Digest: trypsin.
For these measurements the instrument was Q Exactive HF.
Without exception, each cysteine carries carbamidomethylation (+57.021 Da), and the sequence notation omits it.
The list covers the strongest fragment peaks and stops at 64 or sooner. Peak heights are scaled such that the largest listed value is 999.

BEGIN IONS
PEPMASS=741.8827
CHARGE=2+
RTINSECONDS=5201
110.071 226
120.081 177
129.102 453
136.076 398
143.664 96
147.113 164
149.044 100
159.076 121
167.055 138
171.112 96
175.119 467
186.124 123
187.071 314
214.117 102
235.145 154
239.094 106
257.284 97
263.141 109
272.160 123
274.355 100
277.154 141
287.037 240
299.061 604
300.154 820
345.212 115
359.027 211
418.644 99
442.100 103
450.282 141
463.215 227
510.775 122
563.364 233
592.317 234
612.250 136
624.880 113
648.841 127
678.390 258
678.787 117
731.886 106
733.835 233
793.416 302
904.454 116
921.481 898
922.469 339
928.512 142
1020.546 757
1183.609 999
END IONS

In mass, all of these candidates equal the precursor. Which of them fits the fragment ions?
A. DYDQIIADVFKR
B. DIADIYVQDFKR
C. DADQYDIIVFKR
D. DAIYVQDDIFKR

D, sequence DAIYVQDDIFKR.

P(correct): 99%
Ions assigned: 120.081 = immonium F, 136.076 = immonium Y, 159.076 = a2+, 175.119 = y1+, 187.071 = b2+, 272.160 = a3+, 277.154 = internal-IY, 300.154 = b3+, 450.282 = y3+, 463.215 = b4+, 510.775 = y8++, 563.364 = y4+, 592.317 = y9++, 648.841 = y10++, 678.390 = y5+, 793.416 = y6+, 904.454 = y7-NH3+, 921.481 = y7+, 1020.546 = y8+, 1183.609 = y9+